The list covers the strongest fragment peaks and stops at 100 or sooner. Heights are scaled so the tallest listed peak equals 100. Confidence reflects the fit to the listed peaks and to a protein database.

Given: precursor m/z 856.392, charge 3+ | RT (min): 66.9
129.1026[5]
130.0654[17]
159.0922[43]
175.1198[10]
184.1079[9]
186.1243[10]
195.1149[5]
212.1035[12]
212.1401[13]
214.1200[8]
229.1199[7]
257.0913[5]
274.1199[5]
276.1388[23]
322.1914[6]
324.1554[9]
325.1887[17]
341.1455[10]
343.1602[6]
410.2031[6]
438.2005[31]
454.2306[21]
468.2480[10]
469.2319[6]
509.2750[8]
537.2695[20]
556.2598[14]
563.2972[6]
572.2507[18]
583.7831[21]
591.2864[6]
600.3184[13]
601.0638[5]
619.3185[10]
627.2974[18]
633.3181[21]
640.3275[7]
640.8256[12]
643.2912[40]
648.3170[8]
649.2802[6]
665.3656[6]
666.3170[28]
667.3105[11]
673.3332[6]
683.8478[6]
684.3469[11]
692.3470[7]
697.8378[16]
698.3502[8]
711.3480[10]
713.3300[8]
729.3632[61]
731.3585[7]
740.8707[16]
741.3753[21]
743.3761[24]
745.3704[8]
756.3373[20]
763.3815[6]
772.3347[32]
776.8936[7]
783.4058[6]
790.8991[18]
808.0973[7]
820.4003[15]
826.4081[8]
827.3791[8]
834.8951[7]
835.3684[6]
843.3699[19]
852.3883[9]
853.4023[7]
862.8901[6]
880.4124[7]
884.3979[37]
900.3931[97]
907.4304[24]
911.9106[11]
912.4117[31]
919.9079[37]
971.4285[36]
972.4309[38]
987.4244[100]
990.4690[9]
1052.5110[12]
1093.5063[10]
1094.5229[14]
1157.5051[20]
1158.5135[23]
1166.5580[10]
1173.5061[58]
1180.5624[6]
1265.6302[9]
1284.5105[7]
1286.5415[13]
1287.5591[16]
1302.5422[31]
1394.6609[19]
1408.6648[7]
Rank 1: M[Oxidation]KPNIEPPENVEWSGAEASM[Dioxidation]FR
Probability correct: 0.90
Modified residues: oxidation on M1 and dioxidation on M20
Elemental formula: C110H167N29O38S2
Theoretical neutral mass: 2566.1468 Da
Intensity explained: 57%
Cleavages seen: 16 of 21
Source protein: Histone-lysine N-methyltransferase EZH2 (EZH2, Q15910)
Residues: 420-441
Protein's organism: Homo sapiens
Observed mass: 2566.154 Da
Stretches of unproven order: M1-K2, P3-I5, P8-E9, S19-M20
Fragment assignments: 159.0922: imm. W, 175.1198: y_1, 184.1079: int PN-CO, 186.1243: int NV-CO, 195.1149: int PP, 212.1035: int PN, 212.1401: b_2-CH4SO, 214.1200: int NV, 229.1199: int VE, 274.1199: int WS, 276.1388: b_2, 322.1914: y_2, 324.1554: int EPP, 325.1887: int PNI, 341.1455: int PEN, 343.1602: int ENV, 438.2005: int PPEN, 454.2306: int PNIE, 469.2319: b_4-H2O, 537.2695: int PPENV, 572.2507: y_4, 583.7831: b_10^2, 600.3184: b_5, 633.3181: b_11^2, 643.2912: y_5, 665.3656: b_6-CH4SO, 666.3170: int PPENVE, 697.8378: b_12^2, 711.3480: b_6-H2O, 729.3632: b_6, 772.3347: y_6, 826.4081: b_7, 843.3699: y_7, 900.3931: y_8, 919.9079: y_16^2, 987.4244: y_9, 1052.5110: b_9, 1166.5580: b_10, 1173.5061: y_10, 1265.6302: b_11, 1302.5422: y_11, 1394.6609: b_12

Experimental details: Species of origin: Homo sapiens. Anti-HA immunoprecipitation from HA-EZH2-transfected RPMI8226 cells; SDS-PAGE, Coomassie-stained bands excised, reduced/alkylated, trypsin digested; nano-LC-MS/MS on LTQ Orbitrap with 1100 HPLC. Recorded for this sample: strain: RPMI8226; material: myeloma cell line immunoprecipitate; genotype: transfected with HA-EZH2 plasmid; treatment: anti-HA immunoprecipitation (bait HA-EZH2); extract: anti-HA immunoprecipitate, SDS-PAGE gel band, trypsin digest. The digest was prepared with trypsin. The spectra come from LTQ Orbitrap, and fragmentation was by HCD.